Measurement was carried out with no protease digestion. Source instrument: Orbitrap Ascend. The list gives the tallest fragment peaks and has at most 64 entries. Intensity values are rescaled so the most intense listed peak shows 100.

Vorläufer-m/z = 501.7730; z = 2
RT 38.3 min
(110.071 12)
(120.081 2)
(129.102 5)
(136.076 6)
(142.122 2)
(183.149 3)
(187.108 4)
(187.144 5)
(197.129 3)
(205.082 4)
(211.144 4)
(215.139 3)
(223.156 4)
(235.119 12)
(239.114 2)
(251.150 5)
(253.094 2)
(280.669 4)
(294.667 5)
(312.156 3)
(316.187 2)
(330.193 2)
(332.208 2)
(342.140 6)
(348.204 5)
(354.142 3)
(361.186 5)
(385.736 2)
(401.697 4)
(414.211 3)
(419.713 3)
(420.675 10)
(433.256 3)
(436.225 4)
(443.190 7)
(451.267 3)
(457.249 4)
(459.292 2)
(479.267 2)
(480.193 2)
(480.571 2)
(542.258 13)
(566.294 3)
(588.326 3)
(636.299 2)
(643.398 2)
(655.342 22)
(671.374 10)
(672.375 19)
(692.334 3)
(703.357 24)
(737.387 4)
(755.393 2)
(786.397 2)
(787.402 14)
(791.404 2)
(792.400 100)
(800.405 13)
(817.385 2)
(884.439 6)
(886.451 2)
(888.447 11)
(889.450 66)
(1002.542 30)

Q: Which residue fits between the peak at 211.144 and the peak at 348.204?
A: The gap equals 137.060 and corresponds to histidine (H), which has a residue mass of 137.059.

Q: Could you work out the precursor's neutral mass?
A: Using (m/z − 1.00728) × 2, the mass is 1001.531 Da.

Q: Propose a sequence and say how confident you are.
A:
1. IPHLVTHDA, probability 99%

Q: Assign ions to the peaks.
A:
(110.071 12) [immonium H]
(120.081 2) [n/a]
(129.102 5) [n/a]
(136.076 6) [n/a]
(142.122 2) [n/a]
(183.149 3) [a2]
(187.108 4) [n/a]
(187.144 5) [n/a]
(197.129 3) [n/a]
(205.082 4) [y2]
(211.144 4) [b2]
(215.139 3) [n/a]
(223.156 4) [int HL-28]
(235.119 12) [int PH]
(239.114 2) [int TH]
(251.150 5) [int HL]
(253.094 2) [int HD]
(280.669 4) [n/a]
(294.667 5) [n/a]
(312.156 3) [n/a]
(316.187 2) [n/a]
(330.193 2) [b3-18]
(332.208 2) [n/a]
(342.140 6) [y3]
(348.204 5) [b3]
(354.142 3) [int THD]
(361.186 5) [n/a]
(385.736 2) [n/a]
(401.697 4) [n/a]
(414.211 3) [n/a]
(419.713 3) [n/a]
(420.675 10) [n/a]
(433.256 3) [n/a]
(436.225 4) [y8-18(2+)]
(443.190 7) [y4]
(451.267 3) [int HLVT]
(457.249 4) [b8(2+)]
(459.292 2) [n/a]
(479.267 2) [n/a]
(480.193 2) [n/a]
(480.571 2) [n/a]
(542.258 13) [y5]
(566.294 3) [n/a]
(588.326 3) [n/a]
(636.299 2) [n/a]
(643.398 2) [b6-18]
(655.342 22) [y6]
(671.374 10) [n/a]
(672.375 19) [n/a]
(692.334 3) [n/a]
(703.357 24) [n/a]
(737.387 4) [n/a]
(755.393 2) [n/a]
(786.397 2) [n/a]
(787.402 14) [n/a]
(791.404 2) [n/a]
(792.400 100) [y7]
(800.405 13) [n/a]
(817.385 2) [n/a]
(884.439 6) [n/a]
(886.451 2) [n/a]
(888.447 11) [n/a]
(889.450 66) [y8]
(1002.542 30) [prec]

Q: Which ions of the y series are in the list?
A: y2, y3, y4, y5, y6, y7 and y8.

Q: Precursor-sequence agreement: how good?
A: By calculation the m/z is 501.7720, which means an error of +2.0 ppm.